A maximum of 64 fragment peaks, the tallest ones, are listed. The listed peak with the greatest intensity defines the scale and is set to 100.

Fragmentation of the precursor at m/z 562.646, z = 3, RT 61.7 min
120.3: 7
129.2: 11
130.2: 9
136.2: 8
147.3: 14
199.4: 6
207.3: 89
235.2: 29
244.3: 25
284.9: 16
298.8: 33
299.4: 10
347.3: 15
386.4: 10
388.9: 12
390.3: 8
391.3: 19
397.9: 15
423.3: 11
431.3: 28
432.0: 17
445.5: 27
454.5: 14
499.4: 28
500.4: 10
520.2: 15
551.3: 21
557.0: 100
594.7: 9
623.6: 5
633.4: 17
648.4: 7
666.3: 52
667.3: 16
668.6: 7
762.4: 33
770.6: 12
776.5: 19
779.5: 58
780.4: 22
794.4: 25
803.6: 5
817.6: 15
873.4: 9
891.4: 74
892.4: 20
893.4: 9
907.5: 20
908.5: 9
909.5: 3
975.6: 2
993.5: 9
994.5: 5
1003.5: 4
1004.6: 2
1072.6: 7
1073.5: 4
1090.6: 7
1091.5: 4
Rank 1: GATRLPPTLLDQFEK, probability 0.99
Modified residues: none
Molecular formula: C76H124N20O23
Share of listed intensity explained: 56%
Bonds covered: 9 of 14
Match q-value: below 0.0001
Stretches of unproven order: G1-A2, T3-L5, F13-K15
Ions assigned: 120.3 (imm F) | 298.8 (b6 2+) | 347.3 (b7 2+) | 388.9 (b8-H2O 2+) | 390.3 (y6 2+) | 397.9 (b8 2+) | 423.3 (y3) | 445.5 (b9-H2O 2+) | 454.5 (b9 2+) | 499.4 (b5) | 500.4 (b5 isotope) | 520.2 (y13 3+) | 551.3 (y4) | 557.0 (p-H2O 3+) | 594.7 (y10 2+) | 648.4 (y5-H2O) | 666.3 (y5) | 667.3 (y5 isotope) | 762.4 (y6-NH3) | 770.6 (b14 2+ or y13-H2O 2+) | 776.5 (b8-H2O) | 779.5 (y6 or y13 2+) | 794.4 (b8) | 907.5 (b9) | 908.5 (b9 isotope) | 975.6 (y8-H2O) | 993.5 (y8) | 994.5 (y8 isotope) | 1003.5 (b10-NH3) | 1004.6 (b10-NH3 isotope) | 1072.6 (y9-H2O) | 1090.6 (y9) | 1091.5 (y9 isotope)

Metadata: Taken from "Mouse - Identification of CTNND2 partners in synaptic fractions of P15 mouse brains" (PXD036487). The analysed material came from Mus musculus. Recorded for this sample: strain: Swiss; material: brain synaptic membrane fraction; time: postnatal day 15. Proteolysis was carried out with trypsin. Recorded with HCD fragmentation (instrument: Orbitrap Fusion). MS2 resolution: low (0.5 m/z tolerance).